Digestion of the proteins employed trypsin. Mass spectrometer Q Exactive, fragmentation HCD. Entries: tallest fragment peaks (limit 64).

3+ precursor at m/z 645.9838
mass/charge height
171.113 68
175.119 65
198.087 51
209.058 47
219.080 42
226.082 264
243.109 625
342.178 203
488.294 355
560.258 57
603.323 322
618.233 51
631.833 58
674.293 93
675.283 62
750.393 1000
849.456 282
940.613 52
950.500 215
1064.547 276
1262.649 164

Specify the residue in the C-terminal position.
Arginine, i.e. R.

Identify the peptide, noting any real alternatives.
NQVAM(ox)NPTNTVFDAK(gg)R (prob. 99%)

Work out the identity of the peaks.
175.119 (y1); 488.294 (y3); 603.323 (y4); 750.393 (y5); 849.456 (y6); 950.500 (y7); 1064.547 (y8); 1262.649 (y10); 631.833 (y10++); 243.109 (b2); 342.178 (b3); 560.258 (b5); 674.293 (b6); 226.082 (b2-NH3); 171.113 (int(VA)); 219.080 (int(AM(ox)))

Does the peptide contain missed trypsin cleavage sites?
No missed sites.

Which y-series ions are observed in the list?
y1, y3, y4, y5, y6, y7, y8 and y10.